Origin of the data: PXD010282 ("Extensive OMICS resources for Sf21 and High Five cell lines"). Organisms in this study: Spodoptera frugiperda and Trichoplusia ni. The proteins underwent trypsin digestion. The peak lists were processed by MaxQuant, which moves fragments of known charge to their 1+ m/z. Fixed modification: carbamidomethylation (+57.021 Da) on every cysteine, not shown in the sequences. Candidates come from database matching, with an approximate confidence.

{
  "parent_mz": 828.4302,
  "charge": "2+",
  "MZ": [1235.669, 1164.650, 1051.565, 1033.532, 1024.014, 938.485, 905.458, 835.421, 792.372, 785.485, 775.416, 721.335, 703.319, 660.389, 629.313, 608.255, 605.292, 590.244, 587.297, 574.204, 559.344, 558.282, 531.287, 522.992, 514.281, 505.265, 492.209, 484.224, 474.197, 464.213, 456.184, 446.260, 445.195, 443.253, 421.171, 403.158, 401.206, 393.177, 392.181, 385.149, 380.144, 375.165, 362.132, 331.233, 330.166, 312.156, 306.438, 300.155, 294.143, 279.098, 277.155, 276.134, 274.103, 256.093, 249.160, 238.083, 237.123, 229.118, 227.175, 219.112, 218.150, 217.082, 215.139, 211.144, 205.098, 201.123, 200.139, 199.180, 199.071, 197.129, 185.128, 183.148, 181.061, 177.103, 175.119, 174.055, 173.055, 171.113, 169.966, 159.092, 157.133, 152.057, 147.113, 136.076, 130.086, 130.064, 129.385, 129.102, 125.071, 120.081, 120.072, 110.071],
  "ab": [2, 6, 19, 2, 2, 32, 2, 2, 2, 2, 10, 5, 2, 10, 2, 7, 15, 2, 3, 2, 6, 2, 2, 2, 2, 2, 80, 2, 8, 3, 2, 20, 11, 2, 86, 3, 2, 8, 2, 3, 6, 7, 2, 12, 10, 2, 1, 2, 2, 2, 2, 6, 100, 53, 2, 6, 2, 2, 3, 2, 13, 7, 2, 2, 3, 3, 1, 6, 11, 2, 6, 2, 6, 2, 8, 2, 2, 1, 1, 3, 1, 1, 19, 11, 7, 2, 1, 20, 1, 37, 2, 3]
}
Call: [Formyl]-STGFALIYDTLDLAK
Confidence: good
Other candidates: -
Mods: formylation on the N-terminus; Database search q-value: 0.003; Protein: Small ribosomal subunit protein eS24 (RpS24, Q962Q6); Protein positions: 70-84
Marked peaks:
- 120.081: imm. F
- 129.102: y1-H2O
- 130.086: y1-NH3
- 136.076: imm. Y
- 147.113: y1
- 157.133: int(AL-CO)
- 177.103: int(GF-CO)
- 185.128: int(AL)
- 197.129: int(TL-H2O)
- 199.071: b2-H2O
- 199.180: int(LI-CO)
- 200.139: y2-H2O
- 201.123: y2-NH3
- 205.098: int(GF)
- 215.139: int(TL)
- 217.082: b2
- 218.150: y2
- 219.112: int(FA)
- 227.175: int(LI)
- 229.118: int(LD)
- 249.160: int(IY-CO)
- 256.093: b3-H2O
- 274.103: b3
- 276.134: int(GFA)
- 277.155: int(IY)
- 279.098: int(YD)
- 300.155: int(DLA)
- 312.156: int(DTL-H2O)
- 330.166: int(DTL)
- 331.233: y3
- 362.132: int(YDT-H2O)
- 380.144: int(YDT)
- 392.181: int(IYD)
- 393.177: a4
- 403.158: b4-H2O
- 421.171: b4
- 445.195: int(DTLD)
- 446.260: y4
- 464.213: a5
- 474.197: b5-H2O
- 492.209: b5
- 505.265: int(LIYD)
- 559.344: y5
- 605.292: b6
- 660.389: y6
- 775.416: y7
- 938.485: y8
- 1051.565: y9
- 1164.650: y10